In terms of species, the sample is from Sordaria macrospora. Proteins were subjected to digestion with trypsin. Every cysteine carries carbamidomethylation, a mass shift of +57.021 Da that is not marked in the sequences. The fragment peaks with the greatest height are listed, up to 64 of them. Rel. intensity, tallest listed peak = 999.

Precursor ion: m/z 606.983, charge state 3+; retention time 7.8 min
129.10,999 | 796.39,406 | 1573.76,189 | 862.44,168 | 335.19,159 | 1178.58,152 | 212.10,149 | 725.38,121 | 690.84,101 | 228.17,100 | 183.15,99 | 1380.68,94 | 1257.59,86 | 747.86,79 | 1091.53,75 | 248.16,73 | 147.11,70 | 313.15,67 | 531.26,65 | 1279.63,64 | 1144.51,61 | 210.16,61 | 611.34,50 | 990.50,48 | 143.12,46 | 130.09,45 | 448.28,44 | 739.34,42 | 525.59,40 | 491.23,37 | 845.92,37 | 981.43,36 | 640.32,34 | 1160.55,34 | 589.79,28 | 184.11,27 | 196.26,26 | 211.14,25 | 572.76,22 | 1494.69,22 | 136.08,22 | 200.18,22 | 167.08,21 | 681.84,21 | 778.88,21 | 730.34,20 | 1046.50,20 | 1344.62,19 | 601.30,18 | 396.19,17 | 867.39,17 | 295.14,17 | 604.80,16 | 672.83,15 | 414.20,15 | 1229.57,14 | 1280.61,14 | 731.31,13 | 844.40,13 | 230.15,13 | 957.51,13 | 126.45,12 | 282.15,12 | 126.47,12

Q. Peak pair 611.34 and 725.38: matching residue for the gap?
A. Delta = 114.04; match: asparagine (N) (residue mass 114.04).

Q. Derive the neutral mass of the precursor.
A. Evaluating 3 × (m/z − 1.00728) gives 1817.927 Da.

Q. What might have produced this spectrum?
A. KVPNTTSTQHNYISTK - 0.99

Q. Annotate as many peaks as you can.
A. 129.10 (y1-H2O); 130.09 (y1-NH3); 136.08 (imm(Y)); 147.11 (y1); 184.11 (internal-PN-CO); 200.18 (a2); 210.16 (b2-H2O); 211.14 (b2-NH3); 212.10 (internal-PN); 228.17 (b2); 230.15 (y2-H2O); 248.16 (y2); 295.14 (internal-PNT-H2O); 313.15 (internal-PNT); 335.19 (y3); 414.20 (internal-PNTT); 448.28 (y4); 531.26 (y14+++); 589.79 (y10++); 601.30 (precursor-NH3+++); 604.80 (b11++); 611.34 (y5); 640.32 (y11++); 681.84 (y12-H2O++); 690.84 (y12++); 725.38 (y6); 739.34 (y13-NH3++); 747.86 (y13++); 796.39 (y14++); 845.92 (y15++); 862.44 (y7); 957.51 (b9); 990.50 (y8); 1091.53 (y9); 1178.58 (y10); 1279.63 (y11); 1380.68 (y12); 1573.76 (y14-H2O)